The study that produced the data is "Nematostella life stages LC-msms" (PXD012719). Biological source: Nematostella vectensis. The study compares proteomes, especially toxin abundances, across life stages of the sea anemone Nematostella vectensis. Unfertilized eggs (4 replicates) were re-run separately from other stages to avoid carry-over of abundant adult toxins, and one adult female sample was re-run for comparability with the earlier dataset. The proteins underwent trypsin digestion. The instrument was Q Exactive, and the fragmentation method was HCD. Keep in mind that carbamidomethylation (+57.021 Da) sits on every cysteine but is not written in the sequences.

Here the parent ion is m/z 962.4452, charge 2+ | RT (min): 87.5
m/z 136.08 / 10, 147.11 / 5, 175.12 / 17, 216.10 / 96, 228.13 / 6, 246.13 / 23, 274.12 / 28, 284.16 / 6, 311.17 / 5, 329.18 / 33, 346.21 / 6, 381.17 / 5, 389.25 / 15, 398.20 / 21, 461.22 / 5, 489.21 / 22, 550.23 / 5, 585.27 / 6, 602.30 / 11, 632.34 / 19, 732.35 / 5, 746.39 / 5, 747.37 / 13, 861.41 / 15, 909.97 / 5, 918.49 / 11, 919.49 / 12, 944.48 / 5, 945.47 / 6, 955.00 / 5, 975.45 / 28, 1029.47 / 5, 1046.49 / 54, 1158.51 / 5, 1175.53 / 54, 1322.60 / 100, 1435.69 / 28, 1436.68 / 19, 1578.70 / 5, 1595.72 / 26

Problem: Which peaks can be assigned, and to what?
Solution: y1 175.12, y3 389.25, y5 632.34, y6 747.37, y7 861.41, y8 975.45, y9 1046.49, y10 1175.53, y11 1322.60, y12 1435.69, y13 1595.72, b2 216.10, b3 329.18, b4 489.21, b5 602.30, y9-NH3 1029.47, y10-NH3 1158.51, y13-NH3 1578.70, b3-H2O 311.17, b5-NH3 585.27, a4 461.22, NI internal 228.13, IC-CO internal 246.13, IC internal 274.12, CIFE internal 550.23

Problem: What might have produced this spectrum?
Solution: TNICIFEANNDNETLR 99%

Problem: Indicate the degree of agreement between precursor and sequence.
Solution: A theoretical m/z of 962.4469 puts the error at -1.8 ppm.

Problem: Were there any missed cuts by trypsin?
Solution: No missed cleavages.

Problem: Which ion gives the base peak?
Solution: The peak at m/z 1322.60 comes from y11, that is, the last 11 residues (FEANNDNETLR), charge 1+.

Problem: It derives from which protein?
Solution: W2 domain-containing protein (NEMVEDRAFT_v1g241916, A7S047), residues 100 to 115 (shared; other genes: 1).